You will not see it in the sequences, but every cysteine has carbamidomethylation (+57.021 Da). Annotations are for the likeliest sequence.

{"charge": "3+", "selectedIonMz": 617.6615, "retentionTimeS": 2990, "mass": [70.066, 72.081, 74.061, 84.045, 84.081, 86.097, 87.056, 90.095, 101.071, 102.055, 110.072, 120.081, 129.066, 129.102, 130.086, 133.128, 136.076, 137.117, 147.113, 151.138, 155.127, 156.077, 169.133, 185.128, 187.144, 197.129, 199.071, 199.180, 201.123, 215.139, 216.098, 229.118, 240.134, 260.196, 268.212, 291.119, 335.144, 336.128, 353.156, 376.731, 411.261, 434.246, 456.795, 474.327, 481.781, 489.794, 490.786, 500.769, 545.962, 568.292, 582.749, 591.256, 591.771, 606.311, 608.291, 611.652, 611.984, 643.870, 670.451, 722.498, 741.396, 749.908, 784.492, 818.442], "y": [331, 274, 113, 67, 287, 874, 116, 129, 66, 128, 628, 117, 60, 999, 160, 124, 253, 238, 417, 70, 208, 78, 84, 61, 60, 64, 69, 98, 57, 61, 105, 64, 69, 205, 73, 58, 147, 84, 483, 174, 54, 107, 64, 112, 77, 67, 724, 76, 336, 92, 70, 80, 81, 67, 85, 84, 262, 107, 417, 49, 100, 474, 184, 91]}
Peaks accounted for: 70.066 -> imm P; 72.081 -> imm V; 74.061 -> y(1)++; 84.045 -> imm E-H2O; 84.081 -> imm K-NH3; 86.097 -> imm L/I; 87.056 -> imm N; 102.055 -> imm E; 110.072 -> imm H; 129.102 -> y(1)-H2O; 130.086 -> y(1)-NH3; 147.113 -> y(1); 169.133 -> internal-PV-CO; 187.144 -> y(3)++; 197.129 -> internal-PV; 199.071 -> b(2)-NH3; 201.123 -> internal-VT; 215.139 -> internal-TL; 216.098 -> b(2); 260.196 -> y(2); 335.144 -> b(3)-H2O; 336.128 -> b(3)-NH3; 353.156 -> b(3); 411.261 -> internal-PVTL; 456.795 -> y(8)++; 474.327 -> y(4); 545.962 -> y(15)+++; 582.749 -> b(11)-NH3++; 591.256 -> b(11)++; 611.652 -> parent-H2O+++; 611.984 -> parent-NH3+++; 643.870 -> y(12)++; 670.451 -> y(6); 741.396 -> y(14)-NH3++; 749.908 -> y(14)++; 784.492 -> y(7); 818.442 -> y(15)++
Best candidate: TNHPDSASEKNPVTLLK (confidence 0.99)
Modified residues: none
Monoisotopic mass: 1849.9534 Da
Precursor error: +5.0 ppm
Explained intensity: 71%
Precursor neutral mass: 1849.963 Da
Order not fixed by the main ion series: T1-N2, P4-D5, S6-E9, P12-V13

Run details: Sample origin: Homo sapiens. The peptides come from proteins digested with trypsin. Fragmentation used: HCD.